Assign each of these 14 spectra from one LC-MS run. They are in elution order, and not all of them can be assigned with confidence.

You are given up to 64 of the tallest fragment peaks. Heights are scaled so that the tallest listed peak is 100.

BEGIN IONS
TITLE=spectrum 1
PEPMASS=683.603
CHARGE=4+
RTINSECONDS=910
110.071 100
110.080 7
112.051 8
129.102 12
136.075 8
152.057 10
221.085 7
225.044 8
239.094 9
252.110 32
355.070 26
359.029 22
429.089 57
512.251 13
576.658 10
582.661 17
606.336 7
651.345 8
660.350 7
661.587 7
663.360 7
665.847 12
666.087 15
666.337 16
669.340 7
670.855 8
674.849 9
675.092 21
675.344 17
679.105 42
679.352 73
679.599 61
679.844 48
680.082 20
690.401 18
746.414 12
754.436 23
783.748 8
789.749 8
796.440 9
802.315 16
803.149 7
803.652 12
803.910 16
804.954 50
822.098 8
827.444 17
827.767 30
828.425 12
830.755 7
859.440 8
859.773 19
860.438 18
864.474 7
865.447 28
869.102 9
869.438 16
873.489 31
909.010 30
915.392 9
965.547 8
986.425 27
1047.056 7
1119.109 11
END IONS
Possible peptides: {"HNNEGSYLAHTQGKKHQTNLARRA": 0.90}
Ions assigned: 110.071 imm H | 136.075 imm Y | 239.094 b4-H2O^2 | 252.110 b2 | 582.661 y15^3 | 606.336 y16^3 | 679.105 precursor-H2O^4 | 679.352 precursor-NH3^4 | 679.599 precursor-NH3^4 iso1 | 679.844 precursor-NH3^4 iso2 | 690.401 y12^2 | 746.414 y20^3 | 754.436 y13^2 | 796.440 y14-NH3^2 | 802.315 b7 | 804.954 y14^2 | 827.444 y22^3 | 864.474 y15-H2O^2 | 865.447 y23^3 | 873.489 y15^2 | 909.010 y16^2 | 915.392 b8 | 965.547 y17^2 | 986.425 b9 | 1119.109 y20^2

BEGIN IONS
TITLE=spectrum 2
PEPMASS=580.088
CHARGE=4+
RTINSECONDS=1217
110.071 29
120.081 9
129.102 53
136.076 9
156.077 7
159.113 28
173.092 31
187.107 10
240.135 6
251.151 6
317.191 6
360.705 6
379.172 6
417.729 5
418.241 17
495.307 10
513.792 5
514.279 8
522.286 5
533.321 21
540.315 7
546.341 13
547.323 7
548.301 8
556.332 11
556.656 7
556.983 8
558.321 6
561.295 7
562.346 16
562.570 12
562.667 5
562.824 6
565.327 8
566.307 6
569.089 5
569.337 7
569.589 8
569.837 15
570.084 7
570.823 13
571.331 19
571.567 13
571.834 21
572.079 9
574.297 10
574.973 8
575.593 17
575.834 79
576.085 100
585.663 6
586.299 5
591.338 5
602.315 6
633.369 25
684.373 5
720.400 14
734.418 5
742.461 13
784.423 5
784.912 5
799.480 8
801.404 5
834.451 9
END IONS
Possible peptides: {"LRARGKRLGFITNNSSKTRAA": 0.90}
Ions assigned: 120.081 imm F | 317.191 y3 | 360.705 y7^2 | 417.729 y8^2 | 418.241 y4 | 495.307 b13^3 | 533.321 b14^3 | 546.341 y5 | 575.593 precursor-H2O^4 | 575.834 precursor-NH3^4 | 576.085 precursor-NH3^4 iso1 | 591.338 b16^3 | 633.369 y6 | 720.400 y7 | 742.461 b13^2 | 799.480 b14^2 | 834.451 y8

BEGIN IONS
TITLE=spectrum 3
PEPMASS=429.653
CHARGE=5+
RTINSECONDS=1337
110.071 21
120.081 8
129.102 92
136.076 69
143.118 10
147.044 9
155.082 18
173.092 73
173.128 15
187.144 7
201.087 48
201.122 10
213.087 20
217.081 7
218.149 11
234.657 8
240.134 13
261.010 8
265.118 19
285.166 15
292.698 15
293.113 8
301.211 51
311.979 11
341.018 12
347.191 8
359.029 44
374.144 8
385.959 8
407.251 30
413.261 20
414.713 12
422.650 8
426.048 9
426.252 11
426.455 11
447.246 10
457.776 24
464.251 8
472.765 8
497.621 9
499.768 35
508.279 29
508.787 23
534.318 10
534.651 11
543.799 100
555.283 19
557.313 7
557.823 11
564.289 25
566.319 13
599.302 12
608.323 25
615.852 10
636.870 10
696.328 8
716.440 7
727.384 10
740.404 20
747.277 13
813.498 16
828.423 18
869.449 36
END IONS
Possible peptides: {"RAGKMSLKGTTVTPDKRKGL": 0.99}
Ions assigned: 285.166 b3 | 292.698 y5-NH3^2 | 301.211 y5^2 | 407.251 y7^2 | 413.261 b4 | 426.048 precursor-H2O^5 | 426.252 precursor-H2O^5 iso1 | 426.455 precursor-H2O^5 iso2 | 457.776 y8^2 | 534.318 y15^3 | 534.651 y15^3 iso1 | 557.313 b11-H2O^2 | 566.319 b11^2 | 615.852 b12^2 | 636.870 y12^2 | 716.440 y6 | 727.384 b7-NH3 | 813.498 y7

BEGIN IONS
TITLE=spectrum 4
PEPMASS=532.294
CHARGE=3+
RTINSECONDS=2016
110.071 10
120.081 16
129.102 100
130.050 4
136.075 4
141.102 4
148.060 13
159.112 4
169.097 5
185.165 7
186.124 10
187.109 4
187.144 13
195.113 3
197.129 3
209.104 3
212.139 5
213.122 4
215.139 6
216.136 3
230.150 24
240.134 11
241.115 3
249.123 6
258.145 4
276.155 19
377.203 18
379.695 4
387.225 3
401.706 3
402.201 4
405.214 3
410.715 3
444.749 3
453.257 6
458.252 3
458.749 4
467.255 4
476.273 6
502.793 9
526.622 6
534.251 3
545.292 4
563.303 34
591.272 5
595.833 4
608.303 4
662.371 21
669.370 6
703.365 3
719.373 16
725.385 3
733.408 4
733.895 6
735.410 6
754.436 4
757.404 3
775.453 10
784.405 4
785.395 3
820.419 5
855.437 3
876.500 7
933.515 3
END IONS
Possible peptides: {"KEFEGKTLVSVTKE": 0.99}
Ions assigned: 120.081 imm F | 130.050 y1-H2O | 148.060 y1 | 159.112 internal VS-CO | 169.097 internal VS-H2O | 186.124 internal GK | 187.109 internal VS | 187.144 internal TL-CO | 197.129 internal TL-H2O | 215.139 internal TL | 230.150 a2 | 240.134 b2-H2O | 241.115 b2-NH3 | 258.145 b2 | 276.155 y2 | 377.203 y3 | 387.225 internal VSVT | 401.706 b7-H2O^2 | 402.201 b7-NH3^2 | 405.214 b3 | 410.715 b7^2 | 458.749 b8-NH3^2 | 467.255 b8^2 | 476.273 y4 | 526.622 precursor-NH3^3 | 534.251 b4 | 545.292 y5-H2O | 563.303 y5 | 591.272 b5 | 595.833 y11^2 | 662.371 y6 | 669.370 y12^2 | 719.373 b6 | 725.385 y13-NH3^2 | 733.895 y13^2 | 775.453 y7 | 820.419 b7 | 876.500 y8 | 933.515 b8

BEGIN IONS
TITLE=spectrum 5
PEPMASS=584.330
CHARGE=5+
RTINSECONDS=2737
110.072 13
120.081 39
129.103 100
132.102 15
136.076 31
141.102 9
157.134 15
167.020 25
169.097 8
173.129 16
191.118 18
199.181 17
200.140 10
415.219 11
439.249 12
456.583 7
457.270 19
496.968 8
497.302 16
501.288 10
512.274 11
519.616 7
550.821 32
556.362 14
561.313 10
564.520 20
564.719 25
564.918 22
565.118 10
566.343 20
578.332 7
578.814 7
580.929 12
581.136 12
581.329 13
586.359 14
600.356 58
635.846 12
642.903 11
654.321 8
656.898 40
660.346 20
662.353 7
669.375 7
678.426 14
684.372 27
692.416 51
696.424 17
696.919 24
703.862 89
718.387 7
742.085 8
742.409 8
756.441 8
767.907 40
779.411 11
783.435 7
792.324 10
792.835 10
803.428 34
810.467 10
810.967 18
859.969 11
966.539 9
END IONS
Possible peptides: {"RYQLQRGVVVLAKSYNEQRIRQNV": 0.90}
Ions assigned: 136.076 imm Y | 457.270 y7^2 | 501.288 b8^2 | 512.274 y12^3 | 550.821 b9^2 | 561.313 b4 | 578.814 y9^2 | 580.929 precursor-NH3^5 | 600.356 b10^2 | 656.898 b11^2 | 660.346 y10^2 | 692.416 b12^2 | 703.862 y11^2 | 767.907 y12^2 | 803.428 y13^2 | 859.969 y14^2

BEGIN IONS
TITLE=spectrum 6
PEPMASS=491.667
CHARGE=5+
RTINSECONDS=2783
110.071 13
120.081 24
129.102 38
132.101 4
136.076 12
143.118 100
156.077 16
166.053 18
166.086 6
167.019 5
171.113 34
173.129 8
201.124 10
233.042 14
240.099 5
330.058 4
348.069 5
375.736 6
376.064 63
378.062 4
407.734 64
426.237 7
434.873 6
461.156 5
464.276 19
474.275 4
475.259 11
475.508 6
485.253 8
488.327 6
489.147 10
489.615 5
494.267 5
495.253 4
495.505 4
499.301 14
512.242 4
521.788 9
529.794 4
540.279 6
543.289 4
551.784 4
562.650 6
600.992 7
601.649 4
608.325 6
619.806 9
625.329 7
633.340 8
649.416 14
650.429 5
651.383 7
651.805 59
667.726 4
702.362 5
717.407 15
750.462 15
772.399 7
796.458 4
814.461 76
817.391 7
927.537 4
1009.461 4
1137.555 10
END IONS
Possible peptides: {"KSINNPDMRVQILKDYVRQH": 0.90}
Ions assigned: 110.071 imm H | 136.076 imm Y | 156.077 y1 | 426.237 b4-NH3 | 529.794 y8^2 | 540.279 b5-NH3 | 562.650 y13^3 | 600.992 y14^3 | 633.340 y15^3 | 702.362 y5 | 817.391 y6

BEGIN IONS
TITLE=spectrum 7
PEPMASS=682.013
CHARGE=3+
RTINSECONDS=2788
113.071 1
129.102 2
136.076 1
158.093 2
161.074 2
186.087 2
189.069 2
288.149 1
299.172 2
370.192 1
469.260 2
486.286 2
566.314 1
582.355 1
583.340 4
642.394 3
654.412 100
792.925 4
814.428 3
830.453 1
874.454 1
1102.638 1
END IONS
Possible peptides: {"GMLDPAEKDEKGMPVTARV": 0.60}
Ions assigned: 161.074 a2 | 189.069 b2 | 642.394 y6 | 814.428 y15^2 | 830.453 y8

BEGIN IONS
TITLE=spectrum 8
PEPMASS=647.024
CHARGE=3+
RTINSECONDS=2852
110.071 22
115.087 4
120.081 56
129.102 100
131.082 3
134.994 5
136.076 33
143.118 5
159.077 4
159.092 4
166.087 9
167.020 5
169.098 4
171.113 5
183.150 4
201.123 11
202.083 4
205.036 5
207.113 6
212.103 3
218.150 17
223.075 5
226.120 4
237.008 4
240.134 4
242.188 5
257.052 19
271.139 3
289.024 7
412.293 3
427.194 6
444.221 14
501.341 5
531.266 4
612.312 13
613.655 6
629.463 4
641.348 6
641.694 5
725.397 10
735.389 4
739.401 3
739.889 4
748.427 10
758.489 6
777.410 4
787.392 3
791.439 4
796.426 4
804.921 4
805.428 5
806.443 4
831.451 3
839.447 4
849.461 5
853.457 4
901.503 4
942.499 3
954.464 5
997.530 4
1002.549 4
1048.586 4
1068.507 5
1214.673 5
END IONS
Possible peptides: {"KNSNPALNDNLEKGLLKA": 0.99}
Ions assigned: 201.123 y2-NH3 | 218.150 y2 | 226.120 b2-NH3 | 271.139 b5^2 | 412.293 internal KGLL | 427.194 b4-NH3 | 444.221 b4 | 501.341 y5 | 612.312 b6 | 641.348 precursor-NH3^3 | 725.397 b7 | 748.427 y14^2 | 804.921 b15^2 | 805.428 b15^2 iso1 | 839.447 b8 | 954.464 b9 | 1068.507 b10 | 1214.673 y11

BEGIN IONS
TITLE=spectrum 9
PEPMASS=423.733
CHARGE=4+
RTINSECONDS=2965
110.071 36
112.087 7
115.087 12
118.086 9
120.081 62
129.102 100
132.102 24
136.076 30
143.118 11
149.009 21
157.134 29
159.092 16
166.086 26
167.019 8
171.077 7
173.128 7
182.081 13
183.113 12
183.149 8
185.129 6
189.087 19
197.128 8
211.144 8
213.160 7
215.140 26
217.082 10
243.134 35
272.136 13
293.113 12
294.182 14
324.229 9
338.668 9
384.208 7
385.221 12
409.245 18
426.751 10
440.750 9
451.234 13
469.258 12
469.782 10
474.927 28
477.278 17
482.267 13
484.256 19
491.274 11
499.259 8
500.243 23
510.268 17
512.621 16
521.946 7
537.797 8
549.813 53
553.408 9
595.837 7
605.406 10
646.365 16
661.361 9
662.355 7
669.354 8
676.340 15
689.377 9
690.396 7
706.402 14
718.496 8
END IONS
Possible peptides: {"SEAITFQKLVKGHAY": 0.90}
Ions assigned: 110.071 imm H | 120.081 imm F | 136.076 imm Y | 182.081 y1 | 189.087 a2 | 217.082 b2 | 595.837 y10^2 | 646.365 y11^2

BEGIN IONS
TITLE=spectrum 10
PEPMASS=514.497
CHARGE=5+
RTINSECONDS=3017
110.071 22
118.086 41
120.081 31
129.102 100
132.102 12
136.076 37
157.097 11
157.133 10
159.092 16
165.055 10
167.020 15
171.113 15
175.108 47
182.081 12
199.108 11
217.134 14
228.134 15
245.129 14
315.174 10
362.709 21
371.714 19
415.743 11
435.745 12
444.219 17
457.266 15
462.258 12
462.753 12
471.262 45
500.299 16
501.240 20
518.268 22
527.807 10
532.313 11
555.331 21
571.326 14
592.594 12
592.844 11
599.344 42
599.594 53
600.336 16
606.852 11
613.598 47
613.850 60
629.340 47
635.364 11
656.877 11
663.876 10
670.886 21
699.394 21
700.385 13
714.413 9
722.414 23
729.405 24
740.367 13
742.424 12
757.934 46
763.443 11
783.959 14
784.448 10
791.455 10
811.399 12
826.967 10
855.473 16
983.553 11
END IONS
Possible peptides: {"RGTEGKIQAIAWARNQKKPFLGV": 0.99}
Ions assigned: 118.086 y1 | 120.081 imm F | 157.097 y2-H2O | 159.092 imm W | 175.108 y2 | 315.174 b3 | 362.709 b7-H2O^2 | 371.714 b7^2 | 435.745 b8^2 | 444.219 b4 | 462.258 b9-H2O^2 | 462.753 b9-NH3^2 | 471.262 b9^2 | 501.240 b5 | 527.807 b10^2 | 532.313 y5 | 629.340 b6 | 722.414 y12^2 | 742.424 b7 | 757.934 y13^2 | 826.967 b15^2

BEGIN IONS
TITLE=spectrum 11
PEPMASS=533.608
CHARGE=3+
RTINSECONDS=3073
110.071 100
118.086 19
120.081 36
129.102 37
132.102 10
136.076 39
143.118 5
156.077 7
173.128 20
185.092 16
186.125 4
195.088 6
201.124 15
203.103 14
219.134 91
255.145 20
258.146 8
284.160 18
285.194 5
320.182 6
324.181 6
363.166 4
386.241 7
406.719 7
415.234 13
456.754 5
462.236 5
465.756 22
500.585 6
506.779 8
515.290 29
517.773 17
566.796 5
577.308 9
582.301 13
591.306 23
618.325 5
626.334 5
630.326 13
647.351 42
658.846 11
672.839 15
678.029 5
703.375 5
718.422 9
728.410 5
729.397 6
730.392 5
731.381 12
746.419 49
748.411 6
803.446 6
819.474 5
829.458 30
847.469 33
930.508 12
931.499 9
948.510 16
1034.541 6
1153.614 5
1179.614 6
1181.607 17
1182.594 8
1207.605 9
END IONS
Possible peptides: {"HGEAPRISVSFYHV": 0.90}
Ions assigned: 110.071 imm H | 118.086 y1 | 120.081 imm F | 136.076 imm Y | 195.088 b2 | 255.145 y2 | 517.773 b10^2 | 582.301 b11-H2O^2 | 591.306 b11^2 | 672.839 b12^2 | 731.381 y13^2 | 1034.541 b10 | 1153.614 a11 | 1181.607 b11
Likely interfering peptide: KGVTFNVTTV (2+), giving 186.125 b2 | 219.134 y2 | 285.194 b3 | 320.182 y3 | 386.241 b4 | 647.351 b6 | 746.419 b7 | 847.469 b8 | 948.510 b9

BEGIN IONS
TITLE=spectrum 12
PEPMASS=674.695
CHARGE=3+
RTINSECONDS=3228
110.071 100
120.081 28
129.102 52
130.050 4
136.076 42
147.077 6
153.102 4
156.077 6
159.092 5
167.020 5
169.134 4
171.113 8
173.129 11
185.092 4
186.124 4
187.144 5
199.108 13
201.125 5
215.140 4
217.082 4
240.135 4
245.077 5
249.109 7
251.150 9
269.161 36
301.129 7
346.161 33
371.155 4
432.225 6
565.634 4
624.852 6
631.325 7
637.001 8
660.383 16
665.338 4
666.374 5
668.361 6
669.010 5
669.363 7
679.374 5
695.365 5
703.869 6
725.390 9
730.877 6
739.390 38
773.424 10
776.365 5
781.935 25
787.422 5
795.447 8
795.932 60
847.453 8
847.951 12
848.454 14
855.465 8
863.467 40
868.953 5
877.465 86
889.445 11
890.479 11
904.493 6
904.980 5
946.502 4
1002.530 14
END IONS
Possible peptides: {"RMQHLIAREAEAAIYHL": 0.90}
Ions assigned: 110.071 imm H | 136.076 imm Y | 251.150 y2-H2O | 269.161 y2 | 301.129 internal YH | 432.225 y3 | 695.365 b12-NH3^2 | 703.869 b12^2 | 730.877 b13-NH3^2 | 739.390 b13^2 | 787.422 b14-NH3^2 | 795.932 b14^2 | 868.953 b15-NH3^2 | 877.465 b15^2

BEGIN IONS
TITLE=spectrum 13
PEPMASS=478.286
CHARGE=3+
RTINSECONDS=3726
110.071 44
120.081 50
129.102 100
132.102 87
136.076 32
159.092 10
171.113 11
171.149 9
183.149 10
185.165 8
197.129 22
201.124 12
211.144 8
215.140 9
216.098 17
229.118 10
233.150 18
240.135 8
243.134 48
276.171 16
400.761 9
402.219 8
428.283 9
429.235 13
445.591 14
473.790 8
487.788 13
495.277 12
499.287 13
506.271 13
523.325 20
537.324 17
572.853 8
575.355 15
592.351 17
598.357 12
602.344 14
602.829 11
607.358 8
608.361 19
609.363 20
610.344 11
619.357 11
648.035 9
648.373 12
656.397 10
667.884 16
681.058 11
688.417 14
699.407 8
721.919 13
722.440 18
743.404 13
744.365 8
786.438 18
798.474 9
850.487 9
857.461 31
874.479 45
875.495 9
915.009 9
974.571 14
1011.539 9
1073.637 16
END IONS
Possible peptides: {"FKSLVGKDVVVEL": 0.99}
Ions assigned: 120.081 imm F | 132.102 y1 | 243.134 y2-H2O | 276.171 b2 | 487.788 b9^2 | 537.324 b10^2 | 575.355 b5 | 875.495 b8 | 974.571 b9 | 1073.637 b10

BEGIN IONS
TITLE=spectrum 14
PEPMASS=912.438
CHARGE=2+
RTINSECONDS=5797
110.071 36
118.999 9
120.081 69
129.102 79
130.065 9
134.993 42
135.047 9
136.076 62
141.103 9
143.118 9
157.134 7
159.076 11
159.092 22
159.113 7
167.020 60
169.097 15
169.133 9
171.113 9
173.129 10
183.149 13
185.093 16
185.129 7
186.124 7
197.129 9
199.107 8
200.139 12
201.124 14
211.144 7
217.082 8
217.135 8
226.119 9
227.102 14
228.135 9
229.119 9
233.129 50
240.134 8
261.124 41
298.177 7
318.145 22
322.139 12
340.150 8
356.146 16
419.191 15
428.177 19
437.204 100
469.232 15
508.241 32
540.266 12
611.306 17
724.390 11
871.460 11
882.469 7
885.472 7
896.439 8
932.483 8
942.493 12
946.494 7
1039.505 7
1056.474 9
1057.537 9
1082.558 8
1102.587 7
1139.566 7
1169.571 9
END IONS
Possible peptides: {"GADTTPEELAALFAPYGT": 0.90}
Ions assigned: 120.081 imm F | 136.076 imm Y | 159.076 y2-H2O | 318.145 internal PYG | 322.139 y3-H2O | 340.150 y3 | 356.146 internal PEE | 419.191 y4-H2O | 428.177 b5-H2O | 437.204 y4 | 469.232 internal PEEL | 508.241 y5 | 540.266 internal PEELA | 611.306 internal PEELAA | 1169.571 b12

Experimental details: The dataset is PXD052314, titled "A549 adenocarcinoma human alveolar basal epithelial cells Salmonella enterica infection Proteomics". The study covers Escherichia coli and Homo sapiens. Which protease was used? None; the peptides were measured undigested. The instrument was Orbitrap Exploris 480, and the fragmentation method was HCD.